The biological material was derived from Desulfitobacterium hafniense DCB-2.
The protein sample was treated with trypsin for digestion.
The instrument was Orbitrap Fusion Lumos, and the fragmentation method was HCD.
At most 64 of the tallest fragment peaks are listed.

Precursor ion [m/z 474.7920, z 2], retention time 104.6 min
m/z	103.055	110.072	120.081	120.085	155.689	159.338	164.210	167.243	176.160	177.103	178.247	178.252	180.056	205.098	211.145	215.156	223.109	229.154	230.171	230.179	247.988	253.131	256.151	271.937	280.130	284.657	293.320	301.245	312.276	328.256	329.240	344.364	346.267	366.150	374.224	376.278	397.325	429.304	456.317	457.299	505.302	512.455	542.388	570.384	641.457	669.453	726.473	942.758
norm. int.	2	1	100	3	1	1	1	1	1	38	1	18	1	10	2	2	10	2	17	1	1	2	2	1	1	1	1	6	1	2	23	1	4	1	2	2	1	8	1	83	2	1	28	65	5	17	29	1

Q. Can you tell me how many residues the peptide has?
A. 7 amino acid residues.

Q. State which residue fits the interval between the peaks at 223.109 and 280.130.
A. The two peaks differ by 57.021; this matches glycine (G), residue mass 57.021.

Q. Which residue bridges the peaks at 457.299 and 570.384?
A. Spacing 113.085 -> leucine or isoleucine (L/I), residue mass 113.084.

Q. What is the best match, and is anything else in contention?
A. (tmt)-VQLVGFG
How sure: 0.90

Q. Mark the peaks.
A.
mz,ion
120.08,imm(F)
205.10,y2-H2O
223.11,y2
230.17,cleaved tag
280.13,y3
301.25,a1
329.24,b1
429.30,a2
457.30,b2
542.39,a3
570.38,b3
641.46,a4
669.45,b4
726.47,b5

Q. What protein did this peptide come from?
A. Histone family protein DNA-binding protein (Dhaf_0135, B8FZC1), residues 42 to 48.